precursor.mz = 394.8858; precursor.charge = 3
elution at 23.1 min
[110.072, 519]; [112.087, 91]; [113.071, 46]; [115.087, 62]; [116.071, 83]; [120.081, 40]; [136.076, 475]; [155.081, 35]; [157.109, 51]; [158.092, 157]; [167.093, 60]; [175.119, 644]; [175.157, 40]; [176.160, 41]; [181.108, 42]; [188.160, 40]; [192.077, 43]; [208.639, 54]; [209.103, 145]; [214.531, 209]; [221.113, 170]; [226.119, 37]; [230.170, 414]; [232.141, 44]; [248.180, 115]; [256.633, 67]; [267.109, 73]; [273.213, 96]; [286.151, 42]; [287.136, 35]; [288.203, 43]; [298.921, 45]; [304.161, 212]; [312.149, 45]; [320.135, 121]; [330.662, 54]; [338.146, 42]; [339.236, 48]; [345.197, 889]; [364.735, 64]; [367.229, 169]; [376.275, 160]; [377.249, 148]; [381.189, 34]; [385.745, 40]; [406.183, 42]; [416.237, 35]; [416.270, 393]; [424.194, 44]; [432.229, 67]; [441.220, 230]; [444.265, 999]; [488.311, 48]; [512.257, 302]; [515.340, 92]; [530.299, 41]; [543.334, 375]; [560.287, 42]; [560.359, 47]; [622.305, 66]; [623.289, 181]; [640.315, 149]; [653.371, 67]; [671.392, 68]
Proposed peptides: {"[TMT6plex]-DVVQAHER": "99%"}
Modifications: a TMT 6/10/11-plex tag on the N-terminus; Elemental formula: C47[13C]4H84N15[15N]O16; Cleavages seen: 7 of 7
Peaks accounted for: 175.119 y1 +R, 304.161 y2 +E, 441.220 y3 +H, 221.113 y3(2+), 512.257 y4 +A, 256.633 y4(2+), 640.315 y5 +Q, 345.197 b1 +[TMT6plex]-D, 444.265 b2 +V, 543.334 b3 +V, 671.392 b4 +Q, 157.109 y1-18, 158.092 y1-17, 286.151 y2-18, 287.136 y2-17, 424.194 y3-17, 622.305 y5-18, 623.289 y5-17, 312.149 y5-17(2+), 416.270 a2, 515.340 a3, 181.108 AH-28 internal, 209.103 AH internal, 267.109 HE internal, 320.135 AHE-18 internal, 338.146 AHE internal, 110.072 immonium H, 112.087 immonium R-17, 230.170 cleaved tag

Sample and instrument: Proteins were digested with trypsin.